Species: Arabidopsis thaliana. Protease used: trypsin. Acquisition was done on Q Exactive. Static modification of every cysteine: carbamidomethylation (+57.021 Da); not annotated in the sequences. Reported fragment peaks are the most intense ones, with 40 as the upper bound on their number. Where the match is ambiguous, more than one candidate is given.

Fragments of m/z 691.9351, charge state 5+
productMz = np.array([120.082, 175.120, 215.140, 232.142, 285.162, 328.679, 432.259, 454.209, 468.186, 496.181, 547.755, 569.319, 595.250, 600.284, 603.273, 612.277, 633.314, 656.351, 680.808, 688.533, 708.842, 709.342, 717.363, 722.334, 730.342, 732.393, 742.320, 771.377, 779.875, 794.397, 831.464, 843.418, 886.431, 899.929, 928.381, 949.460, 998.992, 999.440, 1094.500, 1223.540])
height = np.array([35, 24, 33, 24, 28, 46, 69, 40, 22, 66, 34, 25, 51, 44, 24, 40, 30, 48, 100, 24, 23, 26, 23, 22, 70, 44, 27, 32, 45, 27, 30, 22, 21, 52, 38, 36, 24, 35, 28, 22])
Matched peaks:
y(1)+	175.120
y(4)+	432.259
y(5)+	569.319
y(5)++	285.162
y(6)+	656.351
y(6)++	328.679
y(7)+	771.377
y(10)+	1094.500
y(10)++	547.755
y(11)+	1223.540
y(11)++	612.277
y(12)++	680.808
y(12)+++	454.209
y(13)++	730.342
y(14)++	779.875
y(16)++	886.431
y(19)+++	717.363
y(23)+++	843.418
b(4)+	496.181
b(5)+	595.250
b(6)+	742.320
b(8)+	928.381
b(13)++	722.334
b(16)++	899.929
b(16)+++	600.284
b(17)++	949.460
b(18)++	998.992
y(11)-H2O++	603.273
a(4)+	468.186
prec-NH3^5	688.533
F immonium	120.082
ID: [Formyl]-SENHVFADAIGHHIQNVVVHEGEHDSHGSIR
Estimated confidence: 45%
Other possibilities: S[Formyl]ENHVFADAIGHHIQNVVVHEGEHDSHGSIR, 40%; something unlisted, 15%
Positional isomers that this scan does not fully resolve.
Observed mass: 3454.639 Da